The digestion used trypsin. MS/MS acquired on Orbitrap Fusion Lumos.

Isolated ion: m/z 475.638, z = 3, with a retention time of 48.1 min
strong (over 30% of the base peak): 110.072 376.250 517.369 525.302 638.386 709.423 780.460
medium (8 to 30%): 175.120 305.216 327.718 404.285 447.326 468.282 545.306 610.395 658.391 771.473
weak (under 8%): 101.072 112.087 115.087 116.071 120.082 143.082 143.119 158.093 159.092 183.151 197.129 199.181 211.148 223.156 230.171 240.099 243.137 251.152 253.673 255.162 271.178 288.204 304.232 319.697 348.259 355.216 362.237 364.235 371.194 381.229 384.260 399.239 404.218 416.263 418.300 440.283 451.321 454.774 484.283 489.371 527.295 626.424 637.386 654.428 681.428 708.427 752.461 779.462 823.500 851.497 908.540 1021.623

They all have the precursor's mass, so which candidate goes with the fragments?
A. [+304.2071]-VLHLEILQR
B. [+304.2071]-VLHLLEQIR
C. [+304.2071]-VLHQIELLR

B, peptide [+304.2071]-VLHLLEQIR. b and y ions with a match: 12 for A, 14 for B and 10 for C.

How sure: confident
Fragment matches:
* 175.120 = y1
* 288.204 = y2
* 416.263 = y3
* 545.306 = y4
* 658.391 = y5
* 771.473 = y6
* 908.540 = y7
* 454.774 = y7(2+)
* 1021.623 = y8
* 404.285 = b1
* 517.369 = b2
* 654.428 = b3
* 327.718 = b3(2+)
* 384.260 = b4(2+)
* 158.093 = y1-NH3
* 271.178 = y2-NH3
* 399.239 = y3-NH3
* 527.295 = y4-H2O
* 489.371 = a2
* 364.235 = int. LHL
* 371.194 = int. LEQ
* 101.072 = imm Q
* 110.072 = imm H
* 112.087 = imm R-NH3
* 305.216 = whole tag